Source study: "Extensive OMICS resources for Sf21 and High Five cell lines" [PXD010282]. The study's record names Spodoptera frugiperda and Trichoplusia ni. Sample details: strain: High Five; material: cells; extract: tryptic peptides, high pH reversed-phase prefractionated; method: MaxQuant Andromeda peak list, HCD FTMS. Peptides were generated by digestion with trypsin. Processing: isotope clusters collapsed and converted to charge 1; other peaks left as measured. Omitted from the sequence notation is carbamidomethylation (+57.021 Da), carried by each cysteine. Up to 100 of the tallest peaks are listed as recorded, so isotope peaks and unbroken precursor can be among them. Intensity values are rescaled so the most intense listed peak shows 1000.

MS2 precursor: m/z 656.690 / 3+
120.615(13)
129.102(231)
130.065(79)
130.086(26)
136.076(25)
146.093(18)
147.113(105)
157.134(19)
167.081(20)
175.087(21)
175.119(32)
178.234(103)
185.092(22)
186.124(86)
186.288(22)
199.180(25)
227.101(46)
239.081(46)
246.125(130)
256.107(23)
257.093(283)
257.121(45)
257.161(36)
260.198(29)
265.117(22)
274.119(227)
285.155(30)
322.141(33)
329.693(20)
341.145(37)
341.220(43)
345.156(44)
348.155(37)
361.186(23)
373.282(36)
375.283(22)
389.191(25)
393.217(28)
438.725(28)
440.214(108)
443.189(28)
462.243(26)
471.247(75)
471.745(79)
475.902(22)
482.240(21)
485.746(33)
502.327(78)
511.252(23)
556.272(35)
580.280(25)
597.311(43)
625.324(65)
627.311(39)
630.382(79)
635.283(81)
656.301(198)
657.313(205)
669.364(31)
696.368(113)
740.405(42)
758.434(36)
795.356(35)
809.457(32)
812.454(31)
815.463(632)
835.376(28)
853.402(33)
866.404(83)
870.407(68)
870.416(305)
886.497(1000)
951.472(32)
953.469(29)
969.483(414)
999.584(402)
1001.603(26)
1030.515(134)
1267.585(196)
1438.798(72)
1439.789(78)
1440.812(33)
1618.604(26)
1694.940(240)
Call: AW[+15.9949]AGKPENVLAGQQELIK
Estimated confidence: favoured
Precursor neutral mass: 1967.048 Da
Fragment assignments: y(1)-H2O at 129.102; y(1)-NH3 at 130.086; y(1) at 147.113; int GK at 186.124; int PE at 227.101; a(2) at 246.125; b(2)-H2O at 256.107; int AGK at 257.161; y(2) at 260.198; b(2) at 274.119; int PEN at 341.145; int VLAG at 341.220; b(3) at 345.156; y(3) at 373.282; int PENV at 440.214; int GQQE at 443.189; y(4) at 502.327; b(12)-NH3++ at 597.311; y(5) at 630.382; y(6) at 758.434; y(15)++ at 812.454; y(7) at 815.463; b(8) at 870.407; y(8) at 886.497; b(9)-H2O at 951.472; b(9) at 969.483; y(9) at 999.584; y(13) at 1438.798; y(13) isotope at 1439.789; y(16) at 1694.940